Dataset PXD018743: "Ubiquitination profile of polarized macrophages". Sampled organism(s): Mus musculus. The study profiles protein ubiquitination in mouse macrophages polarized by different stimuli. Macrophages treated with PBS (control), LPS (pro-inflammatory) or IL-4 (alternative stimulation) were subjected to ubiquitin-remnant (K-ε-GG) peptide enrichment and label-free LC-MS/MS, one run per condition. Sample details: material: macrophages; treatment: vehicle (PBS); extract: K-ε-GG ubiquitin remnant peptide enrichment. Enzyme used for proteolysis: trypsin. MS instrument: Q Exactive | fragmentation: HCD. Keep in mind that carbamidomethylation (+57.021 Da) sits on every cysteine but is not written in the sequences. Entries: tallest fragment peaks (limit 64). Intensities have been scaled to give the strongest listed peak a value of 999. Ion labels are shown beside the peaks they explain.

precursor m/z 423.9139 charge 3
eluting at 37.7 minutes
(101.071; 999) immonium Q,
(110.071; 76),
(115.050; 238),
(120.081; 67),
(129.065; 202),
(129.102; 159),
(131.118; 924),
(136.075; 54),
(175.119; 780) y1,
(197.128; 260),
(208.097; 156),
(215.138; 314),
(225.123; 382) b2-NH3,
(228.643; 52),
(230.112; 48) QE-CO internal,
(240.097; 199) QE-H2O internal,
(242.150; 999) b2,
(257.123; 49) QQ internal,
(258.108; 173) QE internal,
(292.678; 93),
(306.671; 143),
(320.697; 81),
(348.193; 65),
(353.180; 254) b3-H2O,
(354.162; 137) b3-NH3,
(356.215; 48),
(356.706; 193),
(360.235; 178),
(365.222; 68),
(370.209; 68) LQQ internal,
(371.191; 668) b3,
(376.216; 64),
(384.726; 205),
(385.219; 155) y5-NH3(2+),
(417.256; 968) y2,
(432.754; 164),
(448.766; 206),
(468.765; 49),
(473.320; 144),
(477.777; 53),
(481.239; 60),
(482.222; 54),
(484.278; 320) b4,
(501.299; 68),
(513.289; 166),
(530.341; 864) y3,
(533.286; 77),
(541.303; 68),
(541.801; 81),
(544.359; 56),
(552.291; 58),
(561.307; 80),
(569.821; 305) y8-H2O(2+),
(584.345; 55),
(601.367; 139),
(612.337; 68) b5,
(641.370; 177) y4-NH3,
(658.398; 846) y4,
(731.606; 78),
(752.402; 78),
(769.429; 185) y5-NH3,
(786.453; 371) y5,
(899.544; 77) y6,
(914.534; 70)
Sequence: LQELQQLK[GG]R
Posterior probability: 0.99
PTMs: a diglycine remnant of ubiquitin on K8
Elemental formula: C54H96N18O17
Calculated monoisotopic mass: 1268.7201 Da
Precursor mass error: -0.2 ppm
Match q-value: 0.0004
Source protein: Interferon-induced 35 kDa protein homolog (Ifi35, Q9D8C4)
Location: 23-31
Species: Mus musculus